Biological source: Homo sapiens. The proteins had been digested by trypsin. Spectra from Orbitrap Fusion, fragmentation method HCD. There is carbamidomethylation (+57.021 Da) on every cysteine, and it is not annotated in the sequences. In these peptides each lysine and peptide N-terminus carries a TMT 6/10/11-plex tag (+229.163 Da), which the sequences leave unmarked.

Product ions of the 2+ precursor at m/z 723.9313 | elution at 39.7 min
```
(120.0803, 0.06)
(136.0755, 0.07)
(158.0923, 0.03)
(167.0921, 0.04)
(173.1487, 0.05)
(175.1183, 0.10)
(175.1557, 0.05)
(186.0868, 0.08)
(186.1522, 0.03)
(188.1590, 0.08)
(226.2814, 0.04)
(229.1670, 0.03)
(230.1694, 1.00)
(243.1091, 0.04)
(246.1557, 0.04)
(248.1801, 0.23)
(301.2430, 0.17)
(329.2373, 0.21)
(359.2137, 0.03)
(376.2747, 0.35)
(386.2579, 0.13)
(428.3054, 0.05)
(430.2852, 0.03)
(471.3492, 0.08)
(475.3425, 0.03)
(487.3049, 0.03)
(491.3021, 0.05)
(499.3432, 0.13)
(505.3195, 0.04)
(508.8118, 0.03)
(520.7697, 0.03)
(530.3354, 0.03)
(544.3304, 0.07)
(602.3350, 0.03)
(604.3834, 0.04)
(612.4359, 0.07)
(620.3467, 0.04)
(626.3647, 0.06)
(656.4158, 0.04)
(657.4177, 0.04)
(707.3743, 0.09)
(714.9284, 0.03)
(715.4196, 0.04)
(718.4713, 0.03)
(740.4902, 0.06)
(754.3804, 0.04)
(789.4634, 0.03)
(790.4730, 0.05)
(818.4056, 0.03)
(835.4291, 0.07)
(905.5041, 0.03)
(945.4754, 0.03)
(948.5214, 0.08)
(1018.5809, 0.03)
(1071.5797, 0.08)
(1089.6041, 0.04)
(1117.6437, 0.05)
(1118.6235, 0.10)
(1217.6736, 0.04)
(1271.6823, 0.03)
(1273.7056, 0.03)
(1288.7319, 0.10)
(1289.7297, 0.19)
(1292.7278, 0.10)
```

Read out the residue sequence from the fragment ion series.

Converting the precursor at m/z 723.9313 (2+) to neutral mass gives 1445.848 Da.

y series, read from the C-terminus, beginning at water plus a proton (19.018):
y1 376.2747: +357.2569 = K(+229.16)
y2 491.3021: +115.0274 = D
y3 620.3467: +129.0446 = E
y4 707.3743: +87.0276 = S
y5 835.4291: +128.0548 = Q
y6 948.5214: +113.0923 = L/I
y8 1118.6235: +170.1021 = a gap (could be A + V, or G + L/I, in either order)
Step from the final y ion to the whole peptide (MH+): 328.23 = V with the terminal +229.16

b series, read from the N-terminus, beginning at a proton (1.007):
b1 329.2373: +328.2300 = V with the terminal +229.16
b2 386.2579: +57.0206 = G
b3 499.3432: +113.0853 = L/I
b4 612.4359: +113.0927 = L/I
b5 740.4902: +128.0543 = Q
b ion 1071.5797: +331.0895 = a gap that this step does not resolve
Gap from the last b ion to MH+ - H2O: 357.27 = K(+229.16)

Match: VGILQSEDK, calculated mass 1445.850 Da. Note that the steps do not separate L from I.

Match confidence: 99%
Fragment matches: y1 at 376.2747, y2 at 491.3021, y3 at 620.3467, y4 at 707.3743, y5 at 835.4291, y6 at 948.5214, y8 at 1118.6235, b1 at 329.2373, b2 at 386.2579, b3 at 499.3432, b4 at 612.4359, b5 at 740.4902, b8 at 1071.5797, y3-H2O at 602.3350, y5-NH3 at 818.4056, a1 at 301.2430, a3 at 471.3492, precursor-H2O^2+ at 714.9284, precursor-NH3^2+ at 715.4196, whole tag at 230.1694